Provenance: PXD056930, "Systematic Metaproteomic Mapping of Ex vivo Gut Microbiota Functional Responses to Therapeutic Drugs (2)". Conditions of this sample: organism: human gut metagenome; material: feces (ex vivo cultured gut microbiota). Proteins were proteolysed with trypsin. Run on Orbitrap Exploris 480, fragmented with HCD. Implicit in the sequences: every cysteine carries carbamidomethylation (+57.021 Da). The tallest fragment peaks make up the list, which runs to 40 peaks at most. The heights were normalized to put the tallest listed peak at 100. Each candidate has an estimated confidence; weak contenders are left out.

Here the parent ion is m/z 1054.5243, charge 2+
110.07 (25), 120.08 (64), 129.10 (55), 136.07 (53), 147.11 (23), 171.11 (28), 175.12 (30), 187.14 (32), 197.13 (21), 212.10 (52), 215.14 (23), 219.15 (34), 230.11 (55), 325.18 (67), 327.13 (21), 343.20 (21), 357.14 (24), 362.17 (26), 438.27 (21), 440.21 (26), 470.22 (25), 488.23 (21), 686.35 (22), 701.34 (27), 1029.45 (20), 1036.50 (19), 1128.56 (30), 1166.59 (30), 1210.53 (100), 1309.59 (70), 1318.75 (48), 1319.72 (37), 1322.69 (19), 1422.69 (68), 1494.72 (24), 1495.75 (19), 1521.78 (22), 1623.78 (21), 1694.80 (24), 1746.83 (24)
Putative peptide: TQIAAEGDGVVEYVDATTIR
Match confidence: 90%
Calculated mass: 2107.0433 Da
Mass error: -4.4 ppm
Matched intensity: 29%
Bonds covered: 8 of 19
Order not fixed by the main ion series: T1-Q2, G7-D8, G9-V10, V11-I19
Labelled peaks: 136.07: immonium Y, 175.12: y1, 212.10: b2-H2O, 230.11: b2, 325.18: b3-H2O, 343.20: b3, 1166.59: y10, 1322.69: y12, 1494.72: y14, 1623.78: y15, 1694.80: y16